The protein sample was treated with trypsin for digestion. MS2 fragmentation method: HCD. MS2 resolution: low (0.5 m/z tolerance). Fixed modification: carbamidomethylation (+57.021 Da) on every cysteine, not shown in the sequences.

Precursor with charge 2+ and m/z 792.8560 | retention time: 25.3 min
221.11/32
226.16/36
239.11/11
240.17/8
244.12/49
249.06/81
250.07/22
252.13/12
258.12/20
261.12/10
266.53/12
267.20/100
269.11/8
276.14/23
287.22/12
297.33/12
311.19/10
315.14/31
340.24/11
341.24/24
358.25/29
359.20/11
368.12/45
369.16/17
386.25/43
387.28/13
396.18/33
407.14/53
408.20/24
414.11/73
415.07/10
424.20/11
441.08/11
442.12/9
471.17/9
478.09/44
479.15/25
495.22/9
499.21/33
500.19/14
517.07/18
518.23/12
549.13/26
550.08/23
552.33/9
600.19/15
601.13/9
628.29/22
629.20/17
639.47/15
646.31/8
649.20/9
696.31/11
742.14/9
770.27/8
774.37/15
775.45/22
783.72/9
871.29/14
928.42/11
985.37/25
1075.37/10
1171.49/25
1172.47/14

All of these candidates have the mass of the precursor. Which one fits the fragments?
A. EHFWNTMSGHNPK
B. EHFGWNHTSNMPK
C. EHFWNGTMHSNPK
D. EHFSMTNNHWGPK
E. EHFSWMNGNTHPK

A, EHFWNTMSGHNPK.

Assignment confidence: almost certain
Explained peaks: 226.16 y2-H2O; 239.11 a2; 244.12 y2; 249.06 b2-H2O; 267.20 b2; 340.24 y3-H2O; 358.25 y3; 359.20 y3 isotope; 396.18 b3-H2O; 414.11 b3; 415.07 b3 isotope; 495.22 y4; 552.33 y5; 600.19 b4; 696.31 b5-H2O; 770.27 y7; 783.72 precursor-H2O++; 871.29 y8; 928.42 b7-H2O; 985.37 y9; 1171.49 y10; 1172.47 y10 isotope